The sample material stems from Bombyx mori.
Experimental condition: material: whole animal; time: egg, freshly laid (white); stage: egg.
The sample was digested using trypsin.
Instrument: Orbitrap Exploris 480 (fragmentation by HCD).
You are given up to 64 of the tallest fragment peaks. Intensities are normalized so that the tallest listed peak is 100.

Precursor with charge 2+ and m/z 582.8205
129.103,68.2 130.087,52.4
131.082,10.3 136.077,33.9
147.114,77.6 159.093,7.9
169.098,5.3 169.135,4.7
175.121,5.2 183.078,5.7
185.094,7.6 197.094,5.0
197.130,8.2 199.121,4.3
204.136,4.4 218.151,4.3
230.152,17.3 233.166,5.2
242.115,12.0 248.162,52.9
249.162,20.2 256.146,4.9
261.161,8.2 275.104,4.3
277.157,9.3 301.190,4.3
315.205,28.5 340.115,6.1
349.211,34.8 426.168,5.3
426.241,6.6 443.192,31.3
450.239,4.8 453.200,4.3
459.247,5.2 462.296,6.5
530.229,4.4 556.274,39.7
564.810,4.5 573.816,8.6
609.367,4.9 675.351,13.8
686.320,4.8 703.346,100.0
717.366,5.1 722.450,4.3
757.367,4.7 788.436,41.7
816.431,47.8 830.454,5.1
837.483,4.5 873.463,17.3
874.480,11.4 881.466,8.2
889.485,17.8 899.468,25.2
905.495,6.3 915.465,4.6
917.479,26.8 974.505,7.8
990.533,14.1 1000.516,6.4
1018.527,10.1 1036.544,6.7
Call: (+42.01)-REDIFITTK (highly likely, 90%)
Modifications: acetylation on the N-terminus; Molecular formula: C52H85N13O17; Calculated monoisotopic mass: 1163.6186 Da; Precursor mass error: +6.7 ppm; Bond coverage: 8 of 8; Measured neutral mass: 1163.626 Da; Residues the ladder does not order: none
Peak identities:
b5	703.346
y1	147.114
y1-18	129.103
y2	248.162
y1-17	130.087
b6	816.431
a6	788.436
b4	556.274
y3	349.211
b3	443.192
b7	917.479
b7-18	899.468
a7	889.485
y2-18	230.152
a8	990.533
a5	675.351
b8	1018.527
precursor-18(2+)	573.816
internal-IF	261.161
y4	462.296
b8-18	1000.516
b3-17	426.168
internal-IF-28	233.166
b7(2+)	459.247
y5	609.367
b7-18(2+)	450.239
b5-17	686.320
y7	837.483
b1	199.121
y6	722.450